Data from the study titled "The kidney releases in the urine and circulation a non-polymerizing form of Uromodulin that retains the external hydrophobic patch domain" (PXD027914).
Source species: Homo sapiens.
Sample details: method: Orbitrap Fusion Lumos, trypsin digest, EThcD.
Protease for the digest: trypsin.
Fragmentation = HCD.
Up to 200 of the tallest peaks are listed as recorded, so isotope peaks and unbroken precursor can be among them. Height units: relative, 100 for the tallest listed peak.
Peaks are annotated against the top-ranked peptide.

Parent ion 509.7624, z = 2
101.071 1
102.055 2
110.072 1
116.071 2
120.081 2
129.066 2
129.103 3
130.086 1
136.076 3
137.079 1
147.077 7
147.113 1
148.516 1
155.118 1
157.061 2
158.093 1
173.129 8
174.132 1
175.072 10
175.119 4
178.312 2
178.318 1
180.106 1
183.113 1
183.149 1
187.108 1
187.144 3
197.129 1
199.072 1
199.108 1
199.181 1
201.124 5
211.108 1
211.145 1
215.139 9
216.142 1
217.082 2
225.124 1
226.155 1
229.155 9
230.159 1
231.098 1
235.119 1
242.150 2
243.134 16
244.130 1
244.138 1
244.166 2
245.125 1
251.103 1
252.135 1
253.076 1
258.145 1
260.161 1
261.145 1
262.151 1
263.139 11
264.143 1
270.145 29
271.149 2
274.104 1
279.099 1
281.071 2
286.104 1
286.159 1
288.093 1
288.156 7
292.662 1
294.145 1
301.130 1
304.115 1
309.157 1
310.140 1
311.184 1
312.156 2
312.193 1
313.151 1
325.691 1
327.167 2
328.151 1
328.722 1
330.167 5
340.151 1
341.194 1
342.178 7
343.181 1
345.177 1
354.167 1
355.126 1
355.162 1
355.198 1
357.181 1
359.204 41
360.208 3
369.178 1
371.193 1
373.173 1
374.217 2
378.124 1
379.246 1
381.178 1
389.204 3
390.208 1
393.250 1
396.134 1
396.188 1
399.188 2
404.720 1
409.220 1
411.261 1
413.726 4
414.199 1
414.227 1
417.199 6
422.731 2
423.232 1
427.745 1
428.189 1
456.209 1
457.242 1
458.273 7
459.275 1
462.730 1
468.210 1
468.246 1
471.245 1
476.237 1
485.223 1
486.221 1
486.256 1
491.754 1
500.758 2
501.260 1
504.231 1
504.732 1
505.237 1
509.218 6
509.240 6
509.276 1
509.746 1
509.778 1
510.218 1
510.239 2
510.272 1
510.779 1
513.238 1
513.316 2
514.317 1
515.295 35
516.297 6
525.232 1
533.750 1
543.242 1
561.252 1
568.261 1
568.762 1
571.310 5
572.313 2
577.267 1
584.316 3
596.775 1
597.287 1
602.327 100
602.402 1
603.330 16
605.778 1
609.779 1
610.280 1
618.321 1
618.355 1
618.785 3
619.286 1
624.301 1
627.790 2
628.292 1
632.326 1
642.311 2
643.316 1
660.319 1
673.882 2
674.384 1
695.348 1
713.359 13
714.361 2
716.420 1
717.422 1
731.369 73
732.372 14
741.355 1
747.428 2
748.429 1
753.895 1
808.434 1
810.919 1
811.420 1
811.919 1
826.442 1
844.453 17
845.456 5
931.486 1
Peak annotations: y6 at 602.33 | y7 at 731.37 | y3 at 359.20 | y5 at 515.30 | b3-H2O at 270.15 | y8 at 844.45 | LE internal at 243.13 | y6 M+1 at 603.33 | y7 M+1 at 732.37 | y7-H2O at 713.36 | b2 at 175.07 | LE-CO internal at 215.14 | SL-CO internal at 173.13 | y3-NH3 at 342.18 | a2 at 147.08 | b3 at 288.16 | y4 at 458.27 | b4 at 417.20 | y5 M+1 at 516.30 | SL internal at 201.12 | y8 M+1 at 845.46 | SLE internal at 330.17 | y8-H2O^2+ at 413.73 | y1 at 175.12 | y6-H2O at 584.32 | y3 M+1 at 360.21 | a4 at 389.20 | b4-H2O at 399.19 | y7-H2O M+1 at 714.36 | imm E at 102.06 | p-H2O^2+ at 500.76 | b2-H2O at 157.06 | y8^2+ at 422.73 | b3-H2O M+1 at 271.15 | ES internal at 217.08 | SLE-H2O internal at 312.16 | b7-H2O at 642.31 | b5 at 504.23 | y8-H2O at 826.44 | y2 at 262.15 | b6-H2O at 543.24 | b5-H2O at 486.22 | LE internal M+1 at 244.14 | y9 at 931.49 | y3-H2O at 341.19 | LE-H2O internal at 225.12 | b6 at 561.25 | ES-H2O internal at 199.07 | y7-H2O^2+ at 357.18 | y9-H2O^2+ at 457.24 | a7 at 632.33 | b7 at 660.32 | SL-H2O internal at 183.11 | ESGV internal at 373.17 | VP internal at 197.13 | LE-CO internal M+1 at 216.14 | b5 M+1 at 505.24 | a3 at 260.16 | y8^2+ M+1 at 423.23 | y8-H2O^2+ M+1 at 414.23 | a5 at 476.24 | a4 M+1 at 390.21 | y6-H2O^2+ at 292.66 | y3-NH3 M+1 at 343.18 | y1-NH3 at 158.09 | SL-CO internal M+1 at 174.13 | y2-NH3 at 245.13 | ESG internal at 274.10 | p-H2O^2+ M+1 at 501.26 | y4 M+1 at 459.28 | b7-H2O M+1 at 643.32 | SGV internal at 244.13
Candidates, best first:
- SSLESGVPSR 99%
Modified residues: none | Explained intensity: 76% | Bond coverage: 9 of 9 | Order taken from the database: none